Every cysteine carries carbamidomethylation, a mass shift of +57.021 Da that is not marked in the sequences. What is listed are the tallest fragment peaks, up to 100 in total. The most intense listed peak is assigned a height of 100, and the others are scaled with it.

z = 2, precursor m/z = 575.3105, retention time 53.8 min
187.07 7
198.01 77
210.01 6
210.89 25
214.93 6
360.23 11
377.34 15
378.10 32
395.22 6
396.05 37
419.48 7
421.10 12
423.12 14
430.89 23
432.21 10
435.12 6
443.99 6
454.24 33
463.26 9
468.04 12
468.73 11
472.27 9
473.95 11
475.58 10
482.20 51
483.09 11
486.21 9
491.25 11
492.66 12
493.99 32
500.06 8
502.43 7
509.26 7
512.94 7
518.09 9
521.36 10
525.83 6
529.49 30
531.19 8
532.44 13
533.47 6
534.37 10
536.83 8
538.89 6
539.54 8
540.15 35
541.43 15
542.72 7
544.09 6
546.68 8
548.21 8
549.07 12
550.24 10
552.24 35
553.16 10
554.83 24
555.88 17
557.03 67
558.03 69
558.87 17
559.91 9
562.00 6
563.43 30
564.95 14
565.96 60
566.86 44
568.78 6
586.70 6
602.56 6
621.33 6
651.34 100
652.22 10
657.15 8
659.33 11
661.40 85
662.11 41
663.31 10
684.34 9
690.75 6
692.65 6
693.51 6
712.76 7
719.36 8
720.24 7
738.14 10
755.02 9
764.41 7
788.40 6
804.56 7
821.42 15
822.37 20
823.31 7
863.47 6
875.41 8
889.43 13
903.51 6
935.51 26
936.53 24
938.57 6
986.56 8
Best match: DVLYEVAVGGK (confidence 90%)
Elemental formula: C52H84N12O17
Calculated monoisotopic mass: 1148.6077 Da
Precursor error: -1.1 ppm
Share of listed intensity explained: 11%
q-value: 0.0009
Neutral mass: 1148.606 Da
Stretches of unproven order: D1-V2, E5-V6, G9-K11
Fragment annotation: b2 214.93, y4 360.23, a4 463.26, b4 491.25, prec-H2O++ 565.96, y7 659.33, b6 719.36, y8 822.37, y8 isotope 823.31, b8 889.43, y9 935.51

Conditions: Proteolysis: trypsin. Ion dissociation was performed by CID. The fragment scans are low resolution (about ±0.5 m/z).